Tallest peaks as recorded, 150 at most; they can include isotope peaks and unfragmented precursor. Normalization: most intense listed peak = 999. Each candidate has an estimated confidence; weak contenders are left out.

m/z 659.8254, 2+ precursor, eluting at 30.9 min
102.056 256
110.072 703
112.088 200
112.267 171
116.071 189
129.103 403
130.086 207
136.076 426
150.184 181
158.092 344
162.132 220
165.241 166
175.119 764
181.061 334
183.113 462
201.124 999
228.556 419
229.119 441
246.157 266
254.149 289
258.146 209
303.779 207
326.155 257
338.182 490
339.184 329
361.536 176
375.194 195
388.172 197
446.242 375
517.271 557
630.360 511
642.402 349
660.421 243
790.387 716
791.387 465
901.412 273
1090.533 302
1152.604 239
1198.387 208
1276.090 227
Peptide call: EVATQC(+57.02)LAAAER
P(correct): 99%
Lower-ranked matches: none found
PTMs: carbamidomethylation on C6
Chemical formula: C53H91N17O20S
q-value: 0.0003
Source protein: SD10334p (unc-45, Q960B1)
Position in protein: 908-919
Taxon: Drosophila melanogaster
Ion assignments:
102.056: a1
112.088: R-NH3 immonium
158.092: y1-NH3
175.119: y1
201.124: a2
229.119: b2
375.194: y3
446.242: y4
517.271: y5
630.360: y6
790.387: y7
791.387: y7 M+1
901.412: y8-NH3
1090.533: y10

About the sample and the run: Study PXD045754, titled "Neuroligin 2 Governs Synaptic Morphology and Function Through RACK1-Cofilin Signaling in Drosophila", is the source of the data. The sample was sourced from Drosophila melanogaster. Experimental condition: extract: affinity pull-down. The proteins underwent trypsin digestion. Mass spectrometer Q Exactive, fragmentation HCD.